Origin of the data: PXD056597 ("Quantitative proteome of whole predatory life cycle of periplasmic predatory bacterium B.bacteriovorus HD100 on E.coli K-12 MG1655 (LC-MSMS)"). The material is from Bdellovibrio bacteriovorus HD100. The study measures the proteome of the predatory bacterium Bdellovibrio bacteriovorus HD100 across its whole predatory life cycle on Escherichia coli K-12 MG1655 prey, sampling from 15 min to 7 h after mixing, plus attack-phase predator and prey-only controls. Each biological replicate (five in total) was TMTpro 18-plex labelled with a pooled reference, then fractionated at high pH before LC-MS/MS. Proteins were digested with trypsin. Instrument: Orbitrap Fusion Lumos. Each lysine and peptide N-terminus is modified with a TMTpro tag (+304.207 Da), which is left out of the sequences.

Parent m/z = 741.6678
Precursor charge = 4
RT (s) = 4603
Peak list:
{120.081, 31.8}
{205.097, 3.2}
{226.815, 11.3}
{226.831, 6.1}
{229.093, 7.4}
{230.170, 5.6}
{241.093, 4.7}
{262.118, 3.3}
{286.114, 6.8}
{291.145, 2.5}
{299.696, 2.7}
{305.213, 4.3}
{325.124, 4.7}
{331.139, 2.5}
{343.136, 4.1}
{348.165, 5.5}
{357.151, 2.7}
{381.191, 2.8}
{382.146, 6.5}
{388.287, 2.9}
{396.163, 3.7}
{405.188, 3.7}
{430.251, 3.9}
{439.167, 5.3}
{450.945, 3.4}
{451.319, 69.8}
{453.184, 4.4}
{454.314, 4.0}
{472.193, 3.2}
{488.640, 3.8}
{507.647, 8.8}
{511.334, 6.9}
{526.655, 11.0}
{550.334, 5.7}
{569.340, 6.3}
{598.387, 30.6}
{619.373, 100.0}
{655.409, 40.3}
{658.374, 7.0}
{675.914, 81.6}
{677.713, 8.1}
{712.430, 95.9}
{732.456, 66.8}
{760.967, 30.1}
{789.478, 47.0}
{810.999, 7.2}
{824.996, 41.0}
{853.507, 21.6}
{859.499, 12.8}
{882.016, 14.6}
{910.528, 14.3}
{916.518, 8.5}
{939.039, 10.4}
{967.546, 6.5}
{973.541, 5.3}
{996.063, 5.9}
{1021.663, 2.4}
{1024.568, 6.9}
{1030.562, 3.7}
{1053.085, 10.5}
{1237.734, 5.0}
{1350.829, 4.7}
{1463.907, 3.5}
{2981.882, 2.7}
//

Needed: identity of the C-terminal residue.
Lysine, symbol K.

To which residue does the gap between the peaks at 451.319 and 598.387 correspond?
Spacing 147.068 -> phenylalanine (F), residue mass 147.068.

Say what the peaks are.
619.373 [b6²⁺], 712.430 [y4], 675.914 [b7²⁺], 451.319 [y1], 732.456 [b8²⁺], 789.478 [b10²⁺], 824.996 [b11²⁺], 655.409 [y3], 120.081 [imm(F)], 598.387 [y2], 760.967 [b9²⁺], 853.507 [b12²⁺], 882.016 [b13²⁺], 910.528 [b14²⁺], 859.499 [y5], 1053.085 [b19²⁺], 939.039 [b15²⁺], 916.518 [y6], 229.093 [internal-GGGG], 511.334 [b4²⁺], 1024.568 [b18²⁺], 967.546 [b16²⁺], 996.063 [b17²⁺], 973.541 [y7], 1237.734 [b6], 1350.829 [b7], 305.213 [cleaved tag], 454.314 [b3²⁺], 430.251 [y5²⁺], 1030.562 [y8], 1463.907 [b8], 262.118 [internal-GGF], 205.097 [internal-GF], 299.696 [y2²⁺], 1021.663 [b4]

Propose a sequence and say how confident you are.
KGLNTDILGGAGGGGGGGGFGGFK (99%)

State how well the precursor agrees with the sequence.
Calculation gives m/z 741.6684, hence an error of -0.9 ppm.

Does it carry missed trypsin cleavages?
1 altogether: after K1.

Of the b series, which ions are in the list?
b3, b4, b6, b7, b8, b9, b10, b11, b12, b13, b14, b15, b16, b17, b18 and b19.